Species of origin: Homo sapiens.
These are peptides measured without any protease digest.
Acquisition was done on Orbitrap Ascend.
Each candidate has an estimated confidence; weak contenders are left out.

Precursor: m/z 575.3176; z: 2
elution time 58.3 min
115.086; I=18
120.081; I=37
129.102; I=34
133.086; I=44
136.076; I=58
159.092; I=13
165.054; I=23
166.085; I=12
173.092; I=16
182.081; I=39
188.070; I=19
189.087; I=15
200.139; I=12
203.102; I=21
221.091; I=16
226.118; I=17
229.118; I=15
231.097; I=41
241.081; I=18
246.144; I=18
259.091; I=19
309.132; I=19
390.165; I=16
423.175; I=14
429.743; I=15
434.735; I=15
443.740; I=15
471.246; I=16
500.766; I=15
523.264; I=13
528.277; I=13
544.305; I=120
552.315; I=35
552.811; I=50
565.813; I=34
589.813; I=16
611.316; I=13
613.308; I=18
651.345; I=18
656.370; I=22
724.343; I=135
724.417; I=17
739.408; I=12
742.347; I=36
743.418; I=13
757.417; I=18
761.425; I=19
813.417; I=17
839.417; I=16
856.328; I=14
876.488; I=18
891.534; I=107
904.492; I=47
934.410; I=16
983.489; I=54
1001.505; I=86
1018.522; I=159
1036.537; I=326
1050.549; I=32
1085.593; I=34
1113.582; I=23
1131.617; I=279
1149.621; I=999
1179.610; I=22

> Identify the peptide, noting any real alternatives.
1. EEIRKTFNI 99%

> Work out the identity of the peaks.
ion	m/z
immonium F	120.081
y2-NH3	229.118
a2	231.097
b2-H2O	241.081
y2	246.144
b2	259.091
b7-H2O^2	443.740
b8-H2O^2	500.766
b4	528.277
b5	656.370
b6-H2O	739.408
b6	757.417
y6-NH3	761.425
a7	876.488
y7	891.534
b7	904.492
b8-NH3	1001.505
b8	1018.522
parent	1149.621